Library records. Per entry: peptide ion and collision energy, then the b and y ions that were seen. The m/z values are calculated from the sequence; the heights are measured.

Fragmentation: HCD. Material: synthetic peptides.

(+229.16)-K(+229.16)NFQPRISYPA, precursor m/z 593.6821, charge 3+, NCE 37
187.108 100 <y(2)>
294.218 9 <b(1)^2>
350.171 4 <y(3)>
351.239 12 <b(2)^2>
424.773 14 <b(3)^2>
488.803 48 <b(4)^2>
587.428 4 <b(1)>
615.380 9 <b(6)^2>
671.922 2 <b(7)^2>
715.438 24 <b(8)^2>
796.969 16 <b(9)^2>
803.441 22 <y(7)>
848.539 2 <b(3)>
931.500 5 <y(8)>
976.598 7 <b(4)>
1078.568 4 <y(9)>
1192.611 6 <y(10)>

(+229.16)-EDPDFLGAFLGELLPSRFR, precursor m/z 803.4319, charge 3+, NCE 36
175.119 18 <y(1)>
239.648 1 <y(3)^2>
322.187 6 <y(2)>
331.690 13 <y(5)^2>
359.213 13 <b(1)>
388.232 7 <y(6)^2>
444.774 18 <y(7)^2>
474.240 100 <b(2)>
478.288 1 <y(3)>
509.296 4 <y(8)^2>
565.320 1 <y(4)>
571.292 1 <b(3)>
594.348 7 <y(10)^2>
662.373 29 <y(5)>
667.883 8 <y(11)^2>
686.319 52 <b(4)>
703.401 4 <y(12)^2>
731.912 8 <y(13)^2>
775.457 10 <y(6)>
788.454 5 <y(14)^2>
833.388 51 <b(5)>
861.988 50 <y(15)^2>
888.541 11 <y(7)>
919.502 6 <y(16)^2>
946.472 14 <b(6)>
968.028 98 <y(17)^2>
1003.493 23 <b(7)>
1017.584 6 <y(8)>
1025.542 6 <y(18)^2>
1044.054 4 <b(17)^2>
1074.531 54 <b(8)>
1117.588 5 <b(18)^2>
1187.690 8 <y(10)>
1221.599 19 <b(9)>
1334.758 6 <y(11)>
1391.704 1 <b(11)>
1462.817 4 <y(13)>
1520.747 5 <b(12)>

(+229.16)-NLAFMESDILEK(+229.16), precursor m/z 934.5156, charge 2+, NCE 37
344.213 64 <b(1)>
376.276 100 <y(1)>
457.297 46 <b(2)>
505.318 28 <y(2)>
528.334 65 <b(3)>
618.402 26 <y(3)>
675.403 57 <b(4)>
731.486 23 <y(4)>
806.443 16 <b(5)>
846.513 9 <y(5)>
933.545 22 <y(6)>
935.486 16 <b(6)>
1022.518 4 <b(7)>
1062.588 13 <y(7)>
1137.545 43 <b(8)>
1193.629 20 <y(8)>
1250.629 14 <b(9)>
1340.697 19 <y(9)>
1363.713 10 <b(10)>
1411.734 16 <y(10)>
1492.755 8 <b(11)>
1524.818 8 <y(11)>